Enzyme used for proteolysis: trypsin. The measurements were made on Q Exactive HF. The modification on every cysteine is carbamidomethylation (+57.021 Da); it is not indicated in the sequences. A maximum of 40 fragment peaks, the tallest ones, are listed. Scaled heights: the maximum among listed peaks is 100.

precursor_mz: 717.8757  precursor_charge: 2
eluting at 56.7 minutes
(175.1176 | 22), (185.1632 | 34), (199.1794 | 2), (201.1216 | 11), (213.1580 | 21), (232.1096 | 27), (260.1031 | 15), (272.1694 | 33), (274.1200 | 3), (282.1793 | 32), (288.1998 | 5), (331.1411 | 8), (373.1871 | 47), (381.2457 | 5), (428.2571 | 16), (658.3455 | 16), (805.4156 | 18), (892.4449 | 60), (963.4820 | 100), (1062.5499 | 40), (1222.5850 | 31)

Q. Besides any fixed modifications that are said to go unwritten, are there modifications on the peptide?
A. Modifications to report: none.

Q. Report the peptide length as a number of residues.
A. Its length is 13 residues.

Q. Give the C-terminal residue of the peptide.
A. Arginine, written R.

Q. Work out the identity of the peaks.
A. 963.48 -> y(9), 892.44 -> y(8), 373.19 -> b(3), 1062.55 -> y(10), 185.16 -> a(2), 272.17 -> y(2), 1222.59 -> y(11), 232.11 -> int(CV-CO), 175.12 -> y(1), 213.16 -> b(2), 805.42 -> y(7), 428.26 -> y(4), 658.35 -> y(6), 260.10 -> int(CV), 331.14 -> int(CVA), 274.12 -> int(LC)

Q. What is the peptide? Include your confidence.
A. VLCVASFTEGVPR
How sure: confident, 99%